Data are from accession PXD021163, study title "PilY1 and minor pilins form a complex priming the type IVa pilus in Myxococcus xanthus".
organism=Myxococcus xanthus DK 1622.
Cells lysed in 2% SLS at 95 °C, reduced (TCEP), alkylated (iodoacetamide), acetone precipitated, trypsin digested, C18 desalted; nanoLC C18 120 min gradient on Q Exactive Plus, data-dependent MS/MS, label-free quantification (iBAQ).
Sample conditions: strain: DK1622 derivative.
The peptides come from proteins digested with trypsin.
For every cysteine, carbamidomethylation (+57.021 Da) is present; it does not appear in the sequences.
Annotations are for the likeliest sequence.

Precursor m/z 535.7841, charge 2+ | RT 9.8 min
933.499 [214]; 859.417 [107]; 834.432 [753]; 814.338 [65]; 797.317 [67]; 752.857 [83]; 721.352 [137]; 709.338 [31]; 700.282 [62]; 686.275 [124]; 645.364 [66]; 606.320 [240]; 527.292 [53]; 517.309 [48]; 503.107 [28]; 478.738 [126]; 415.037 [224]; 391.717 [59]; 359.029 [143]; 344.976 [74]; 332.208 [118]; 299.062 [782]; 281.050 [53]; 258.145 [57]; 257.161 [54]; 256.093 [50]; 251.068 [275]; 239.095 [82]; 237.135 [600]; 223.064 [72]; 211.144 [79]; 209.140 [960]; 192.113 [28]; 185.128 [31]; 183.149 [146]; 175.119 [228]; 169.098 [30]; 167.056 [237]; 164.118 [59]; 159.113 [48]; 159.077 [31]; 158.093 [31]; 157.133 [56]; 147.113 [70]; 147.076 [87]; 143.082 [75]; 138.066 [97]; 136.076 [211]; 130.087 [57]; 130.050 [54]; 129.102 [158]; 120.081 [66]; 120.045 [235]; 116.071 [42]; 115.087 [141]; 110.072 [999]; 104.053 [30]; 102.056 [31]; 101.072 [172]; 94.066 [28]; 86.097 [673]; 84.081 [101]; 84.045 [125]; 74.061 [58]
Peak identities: 175.119 y1 +R | 606.320 y6 | 721.352 y7 +D | 834.432 y8 +L | 933.499 y9 +V | 237.135 b2 +HV | 158.093 y1-NH3 | 332.208 b3-H2O | 209.140 a2 | 159.077 int. GT | 258.145 int. VGT | 74.061 imm T | 86.097 imm L/I | 110.072 imm H
Potential peptides:
#1 HVLDSVGTSR [high, 99%]
Calculated mass: 1069.5516 Da
Mass error: +1.9 ppm
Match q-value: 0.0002
Taxon: Myxococcus xanthus